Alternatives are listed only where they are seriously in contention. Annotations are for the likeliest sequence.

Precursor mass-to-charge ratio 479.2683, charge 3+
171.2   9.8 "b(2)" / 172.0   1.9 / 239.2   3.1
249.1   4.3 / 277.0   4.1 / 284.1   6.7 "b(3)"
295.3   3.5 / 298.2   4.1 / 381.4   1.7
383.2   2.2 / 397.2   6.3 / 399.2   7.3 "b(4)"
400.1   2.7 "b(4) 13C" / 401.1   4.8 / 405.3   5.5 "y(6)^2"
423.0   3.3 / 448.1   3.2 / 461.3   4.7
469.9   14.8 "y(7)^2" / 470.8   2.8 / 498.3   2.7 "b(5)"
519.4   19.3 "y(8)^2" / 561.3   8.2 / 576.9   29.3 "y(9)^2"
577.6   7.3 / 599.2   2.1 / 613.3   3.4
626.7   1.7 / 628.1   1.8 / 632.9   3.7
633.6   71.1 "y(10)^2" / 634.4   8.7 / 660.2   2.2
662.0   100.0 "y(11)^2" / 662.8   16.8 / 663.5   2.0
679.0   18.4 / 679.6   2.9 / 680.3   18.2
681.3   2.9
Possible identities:
  LGLDVEITTYRR, probability 0.99
Matched intensity: 64%
Bonds covered: 6 of 11
Measured neutral mass: 1434.783 Da
Order taken from the database: I7-R12

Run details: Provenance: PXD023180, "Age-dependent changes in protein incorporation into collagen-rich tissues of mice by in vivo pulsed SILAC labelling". Origin (species): Mus musculus. Bone/cartilage: DTT/IAA, 4 M GuHCl, trypsin; plasma and cryomilled skin: urea/SDS extraction, methanol/chloroform precipitation, trypsin; C18 SPE. Nano-LC (50 cm EASY-Spray, 60 min gradient) on Orbitrap Fusion Lumos or Q Exactive HF. Sample details: treatment: pulsed SILAC heavy lysine diet. The protein sample was treated with trypsin for digestion. Fragmentation = CID. Expect fragment mass errors of up to 0.5 m/z.